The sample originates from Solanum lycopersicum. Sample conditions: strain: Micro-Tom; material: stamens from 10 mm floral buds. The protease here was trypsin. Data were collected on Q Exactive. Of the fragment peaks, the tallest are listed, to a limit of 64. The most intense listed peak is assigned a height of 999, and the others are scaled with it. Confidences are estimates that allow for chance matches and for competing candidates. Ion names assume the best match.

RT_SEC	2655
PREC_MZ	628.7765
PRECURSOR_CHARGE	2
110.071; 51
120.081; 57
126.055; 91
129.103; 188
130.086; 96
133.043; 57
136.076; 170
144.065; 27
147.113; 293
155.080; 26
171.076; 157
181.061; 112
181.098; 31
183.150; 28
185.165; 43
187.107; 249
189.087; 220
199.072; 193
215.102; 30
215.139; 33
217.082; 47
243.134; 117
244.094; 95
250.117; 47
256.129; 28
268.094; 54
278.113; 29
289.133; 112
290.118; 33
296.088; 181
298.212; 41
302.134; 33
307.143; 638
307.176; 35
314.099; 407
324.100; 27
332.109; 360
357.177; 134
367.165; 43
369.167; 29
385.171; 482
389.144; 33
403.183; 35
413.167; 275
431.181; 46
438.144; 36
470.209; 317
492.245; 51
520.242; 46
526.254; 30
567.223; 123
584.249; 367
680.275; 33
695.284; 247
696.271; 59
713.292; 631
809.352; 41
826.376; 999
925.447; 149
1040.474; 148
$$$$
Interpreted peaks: {"y1 +K": 147.113, "y2 +C[+57.0215]": 307.143, "y3 +Y": 470.209, "y4 +N": 584.249, "y5 +E": 713.292, "y6 +L": 826.376, "y7 +V": 925.447, "y8 +D": 1040.474, "b2 +ES": 217.082, "b3 +D": 332.109, "b4 +V": 431.181, "y1-18": 129.103, "y1-17": 130.086, "y2-18": 289.133, "y2-17": 290.118, "y4-17": 567.223, "y5-18": 695.284, "y5-17": 696.271, "y6-17": 809.352, "b2-18": 199.072, "b3-18": 314.099, "b4-18": 413.167, "b5-18": 526.254, "a2": 189.087, "a4": 403.183, "int DV-28": 187.107, "int DV": 215.102, "int LE-28": 215.139, "int LE": 243.134, "int EN": 244.094, "int NY-28": 250.117, "int NY": 278.113, "int SDV": 302.134, "int YC[+57.0215]": 324.100, "int LEN": 357.177, "int NYC[+57.0215]": 438.144, "int LENY": 520.242, "C(cam) immonium": 133.043, "Y immonium": 136.076}
Candidate: ESDVLENYC[+57.0215]K (99%)
Mods: carbamidomethylation on C9; Molecular formula: C52H81N13O21S; Mass error: -0.5 ppm; Share of listed intensity explained: 81%; Cleavages seen: 8 of 9; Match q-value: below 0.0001; Species: Solanum lycopersicum; Precursor neutral mass: 1255.538 Da; Residues whose order the peaks leave open: E1-S2